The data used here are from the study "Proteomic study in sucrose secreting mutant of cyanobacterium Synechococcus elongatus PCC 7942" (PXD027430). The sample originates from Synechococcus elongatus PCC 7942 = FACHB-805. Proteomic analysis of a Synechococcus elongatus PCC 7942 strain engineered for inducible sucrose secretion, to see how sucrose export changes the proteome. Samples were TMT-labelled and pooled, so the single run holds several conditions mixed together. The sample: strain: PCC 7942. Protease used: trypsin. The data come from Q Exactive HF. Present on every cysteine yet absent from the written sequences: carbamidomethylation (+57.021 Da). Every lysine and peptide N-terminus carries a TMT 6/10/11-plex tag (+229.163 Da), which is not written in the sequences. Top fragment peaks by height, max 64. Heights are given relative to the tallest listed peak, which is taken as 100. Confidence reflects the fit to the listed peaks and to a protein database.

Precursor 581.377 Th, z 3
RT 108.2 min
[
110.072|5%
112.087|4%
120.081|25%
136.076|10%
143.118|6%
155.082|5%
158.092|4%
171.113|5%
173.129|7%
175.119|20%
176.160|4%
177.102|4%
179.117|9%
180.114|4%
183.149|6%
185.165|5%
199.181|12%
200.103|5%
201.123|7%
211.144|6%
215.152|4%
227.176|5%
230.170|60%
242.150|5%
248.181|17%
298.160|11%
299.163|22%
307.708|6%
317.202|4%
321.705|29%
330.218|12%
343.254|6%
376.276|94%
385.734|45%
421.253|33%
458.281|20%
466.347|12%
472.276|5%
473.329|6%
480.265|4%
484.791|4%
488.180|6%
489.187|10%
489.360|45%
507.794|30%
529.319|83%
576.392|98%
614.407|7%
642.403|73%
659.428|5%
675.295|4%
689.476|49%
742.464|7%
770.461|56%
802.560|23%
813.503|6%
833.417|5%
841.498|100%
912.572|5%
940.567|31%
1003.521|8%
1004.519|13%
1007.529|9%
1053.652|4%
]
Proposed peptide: LDALQAVILSIK [99%]
Modified residues: only the fixed ones
Formula: C75[13C]8H146N16[15N]2O21
Intensity explained: 66%
Backbone bonds with an ion: 11 of 11
Protein: Pleiotropic regulatory protein-like (Synpcc7942_0071, Q31S66)
Residues: 240-251
Stretches of unproven order: none
Fragment matches: [(143.118, "internal AV-CO"), (171.113, "internal AV"), (173.129, "internal LS-CO"), (199.181, "internal IL-CO"), (200.103, "internal QA"), (201.123, "internal LS"), (227.176, "internal IL"), (230.170, "cleaved tag"), (242.150, "internal LQ"), (343.254, "b1"), (376.276, "y1"), (458.281, "b2"), (489.360, "y2"), (529.319, "b3"), (576.392, "y3"), (614.407, "a4"), (642.403, "b4"), (689.476, "y4"), (742.464, "a5"), (770.461, "b5"), (802.560, "y5"), (813.503, "a6"), (841.498, "b6"), (912.572, "a7"), (940.567, "b7"), (1053.652, "b8")]